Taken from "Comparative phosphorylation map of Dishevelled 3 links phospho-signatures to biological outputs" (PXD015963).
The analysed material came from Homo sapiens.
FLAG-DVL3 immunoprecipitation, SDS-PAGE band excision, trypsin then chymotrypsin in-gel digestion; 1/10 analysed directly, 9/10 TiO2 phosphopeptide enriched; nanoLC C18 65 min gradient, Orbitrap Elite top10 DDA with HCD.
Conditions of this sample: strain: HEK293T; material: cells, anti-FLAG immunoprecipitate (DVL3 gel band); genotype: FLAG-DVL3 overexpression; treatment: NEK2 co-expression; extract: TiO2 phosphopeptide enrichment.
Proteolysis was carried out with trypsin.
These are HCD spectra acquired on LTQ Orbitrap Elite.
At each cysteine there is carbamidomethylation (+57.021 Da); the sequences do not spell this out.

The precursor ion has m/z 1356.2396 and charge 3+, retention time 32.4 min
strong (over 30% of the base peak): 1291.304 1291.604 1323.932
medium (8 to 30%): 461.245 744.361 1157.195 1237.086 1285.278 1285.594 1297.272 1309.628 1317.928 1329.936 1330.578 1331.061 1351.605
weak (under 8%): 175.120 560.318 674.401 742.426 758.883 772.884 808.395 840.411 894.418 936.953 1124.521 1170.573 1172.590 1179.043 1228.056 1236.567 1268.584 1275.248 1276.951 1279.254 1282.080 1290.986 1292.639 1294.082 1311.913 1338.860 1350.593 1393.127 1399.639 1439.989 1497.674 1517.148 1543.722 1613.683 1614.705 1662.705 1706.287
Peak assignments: 1291.604 = b13-H2O | 1309.628 = b13 | 461.245 = y4 | 744.361 = b8 | 1330.578 = y25-H3PO4++ | 840.411 = y7 | 1350.593 = p-NH3+++ | 175.120 = y1 | 936.953 = b20++ | 1228.056 = b25-NH3++ | 1613.683 = y29++ | 1543.722 = b15 | 742.426 = y7-H3PO4 | 1236.567 = b25++ | 1179.043 = b24++ | 1172.590 = b12 | 560.318 = y5
Proposed peptides:
  TGGIGDSRPPSFHPHAGGGSQENLDNDT[Phospho]ETDS[Phospho]LVSAQR (50%)
  TGGIGDSRPPSFHPHAGGGSQENLDNDTET[Phospho]DS[Phospho]LVSAQR (30%)
  TGGIGDSRPPSFHPHAGGGS[Phospho]QENLDNDTETDS[Phospho]LVSAQR (5%)
Protein match: Segment polarity protein dishevelled homolog DVL-3 (DVL3, Q92997) | Position in protein: 106-143 | Observed mass: 4065.697 Da